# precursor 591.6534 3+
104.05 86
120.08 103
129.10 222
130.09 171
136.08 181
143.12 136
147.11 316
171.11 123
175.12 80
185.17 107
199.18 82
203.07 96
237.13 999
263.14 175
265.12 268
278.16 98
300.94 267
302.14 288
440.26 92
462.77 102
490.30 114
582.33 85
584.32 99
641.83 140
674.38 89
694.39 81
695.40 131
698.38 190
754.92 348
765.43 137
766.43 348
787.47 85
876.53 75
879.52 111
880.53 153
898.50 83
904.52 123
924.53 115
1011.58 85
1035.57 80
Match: TYLLDGWHLVEEAVK
Chance of being right: 0.99
Modifications: none
Formula: C83H125N19O24
Error: +13.5 ppm
Backbone bonds with an ion: 8 of 14
Ions assigned:
104.05 86 [?]
120.08 103 [?]
129.10 222 [y1-H2O]
130.09 171 [y1-NH3]
136.08 181 [imm Y]
143.12 136 [AV-CO internal]
147.11 316 [y1]
171.11 123 [AV internal]
175.12 80 [?]
185.17 107 [?]
199.18 82 [?]
203.07 96 [?]
237.13 999 [a2]
263.14 175 [?]
265.12 268 [b2]
278.16 98 [?]
300.94 267 [?]
302.14 288 [?]
440.26 92 [?]
462.77 102 [y8²⁺]
490.30 114 [?]
582.33 85 [?]
584.32 99 [y10²⁺]
641.83 140 [y11²⁺]
674.38 89 [y6]
694.39 81 [?]
695.40 131 [?]
698.38 190 [y12²⁺]
754.92 348 [y13²⁺]
765.43 137 [?]
766.43 348 [?]
787.47 85 [y7]
876.53 75 [?]
879.52 111 [?]
880.53 153 [?]
898.50 83 [?]
904.52 123 [?]
924.53 115 [y8]
1011.58 85 [?]
1035.57 80 [?]

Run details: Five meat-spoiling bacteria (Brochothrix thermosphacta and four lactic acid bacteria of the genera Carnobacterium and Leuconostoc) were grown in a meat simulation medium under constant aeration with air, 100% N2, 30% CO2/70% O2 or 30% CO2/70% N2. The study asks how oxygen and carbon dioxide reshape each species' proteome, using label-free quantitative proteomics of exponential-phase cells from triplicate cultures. The sample: material: bacterial cells; medium: meat simulation medium; time: exponential growth phase. Proteins were proteolysed with trypsin. Instrument: Q Exactive HF-X, HCD.